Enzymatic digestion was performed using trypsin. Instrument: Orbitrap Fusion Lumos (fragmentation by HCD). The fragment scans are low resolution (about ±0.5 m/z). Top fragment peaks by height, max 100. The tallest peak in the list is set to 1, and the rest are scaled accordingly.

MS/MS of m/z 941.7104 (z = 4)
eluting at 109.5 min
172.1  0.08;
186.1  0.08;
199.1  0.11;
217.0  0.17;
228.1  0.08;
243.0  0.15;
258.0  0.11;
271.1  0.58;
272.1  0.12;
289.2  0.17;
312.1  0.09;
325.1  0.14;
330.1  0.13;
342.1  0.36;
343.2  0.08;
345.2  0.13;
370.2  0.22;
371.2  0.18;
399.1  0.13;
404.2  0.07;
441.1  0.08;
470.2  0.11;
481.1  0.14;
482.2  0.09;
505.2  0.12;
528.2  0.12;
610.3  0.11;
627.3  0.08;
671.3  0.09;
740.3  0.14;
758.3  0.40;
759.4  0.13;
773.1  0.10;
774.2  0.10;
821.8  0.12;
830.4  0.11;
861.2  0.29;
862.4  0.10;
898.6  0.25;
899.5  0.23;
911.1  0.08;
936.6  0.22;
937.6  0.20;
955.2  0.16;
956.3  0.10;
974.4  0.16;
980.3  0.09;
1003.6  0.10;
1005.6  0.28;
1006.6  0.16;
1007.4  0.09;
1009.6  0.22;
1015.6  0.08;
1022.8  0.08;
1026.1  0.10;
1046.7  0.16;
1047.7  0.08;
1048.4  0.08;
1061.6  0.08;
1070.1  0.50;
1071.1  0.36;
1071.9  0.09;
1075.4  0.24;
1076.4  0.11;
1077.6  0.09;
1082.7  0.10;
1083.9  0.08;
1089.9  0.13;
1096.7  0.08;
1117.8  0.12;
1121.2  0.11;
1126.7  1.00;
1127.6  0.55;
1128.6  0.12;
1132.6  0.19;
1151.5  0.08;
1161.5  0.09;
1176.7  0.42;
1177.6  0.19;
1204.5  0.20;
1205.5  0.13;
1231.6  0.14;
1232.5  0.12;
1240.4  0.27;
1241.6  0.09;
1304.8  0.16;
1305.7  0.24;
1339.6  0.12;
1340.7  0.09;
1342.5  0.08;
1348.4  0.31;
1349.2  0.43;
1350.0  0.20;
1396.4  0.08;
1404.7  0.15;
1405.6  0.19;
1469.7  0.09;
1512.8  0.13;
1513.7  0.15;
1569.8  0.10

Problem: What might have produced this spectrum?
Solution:
#1 VGNVQELSELSEQVLETLHDAMHETLCPGVTDAAK (almost certain, 99%)

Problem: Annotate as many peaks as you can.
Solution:
mz,ion
243.0,a3
271.1,b3
289.2,y3
342.1,a4
370.2,b4
404.2,y4
470.2,a5
505.2,y5
627.3,b6
740.3,b7
758.3,y8
759.4,y8 M+1
861.2,y9
862.4,y9 M+1
898.6,y17^2
955.2,y18^2
974.4,y10
1005.6,y19^2
1061.6,y20-NH3^2
1070.1,y20^2
1075.4,y11
1076.4,y11 M+1
1126.7,y21^2
1204.5,y12
1205.5,y12 M+1
1304.8,y24^2
1348.4,y25^2
1404.7,y26^2
1512.8,y28^2 or b14

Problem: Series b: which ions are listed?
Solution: b3, b4, b6 and b7.

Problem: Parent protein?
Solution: Collagen alpha-3(VI) chain (COL6A3, P12111), residues 1799 to 1833.